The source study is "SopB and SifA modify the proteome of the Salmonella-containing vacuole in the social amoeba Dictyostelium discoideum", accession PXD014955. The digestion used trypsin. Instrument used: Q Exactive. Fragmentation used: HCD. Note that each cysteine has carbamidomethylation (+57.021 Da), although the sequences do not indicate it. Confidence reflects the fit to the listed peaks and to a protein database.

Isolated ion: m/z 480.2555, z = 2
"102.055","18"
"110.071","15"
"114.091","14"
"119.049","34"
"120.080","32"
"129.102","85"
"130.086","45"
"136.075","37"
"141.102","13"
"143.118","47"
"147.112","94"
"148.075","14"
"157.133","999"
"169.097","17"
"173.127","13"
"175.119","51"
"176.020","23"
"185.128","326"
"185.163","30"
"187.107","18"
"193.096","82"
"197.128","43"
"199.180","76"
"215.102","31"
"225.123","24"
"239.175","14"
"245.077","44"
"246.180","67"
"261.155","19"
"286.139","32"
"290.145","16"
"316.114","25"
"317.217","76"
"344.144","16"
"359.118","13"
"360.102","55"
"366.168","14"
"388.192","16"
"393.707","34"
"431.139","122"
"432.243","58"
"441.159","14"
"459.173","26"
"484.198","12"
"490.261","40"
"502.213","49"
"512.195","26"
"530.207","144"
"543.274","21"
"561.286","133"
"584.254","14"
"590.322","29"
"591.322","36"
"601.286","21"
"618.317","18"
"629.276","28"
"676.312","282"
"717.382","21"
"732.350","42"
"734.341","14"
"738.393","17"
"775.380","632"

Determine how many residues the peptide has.
It contains 9 residues.

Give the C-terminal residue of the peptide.
Lysine, K.

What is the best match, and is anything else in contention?
AIVDEDAVK 99%

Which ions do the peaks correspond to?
[(102.055, "immonium E"), (129.102, "y1-18"), (130.086, "y1-17"), (147.112, "y1"), (157.133, "a2"), (185.128, "b2"), (187.107, "int VD-28"), (215.102, "int VD"), (245.077, "int DE"), (246.180, "y2"), (286.139, "int DAV"), (316.114, "int EDA"), (317.217, "y3"), (344.144, "int VDE"), (360.102, "int DED"), (388.192, "y7(2+)"), (431.139, "int DEDA"), (432.243, "y4"), (459.173, "int VDED"), (543.274, "y5-18"), (561.286, "y5"), (676.312, "y6"), (775.380, "y7")]

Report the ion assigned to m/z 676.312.
mz=676.312; ion=y6; description=the last 6 residues (DEDAVK), charge 1+

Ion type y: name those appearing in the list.
y1, y2, y3, y4, y5, y6 and y7.

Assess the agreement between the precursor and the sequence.
The computed m/z is 480.2558; the error is therefore -0.7 ppm.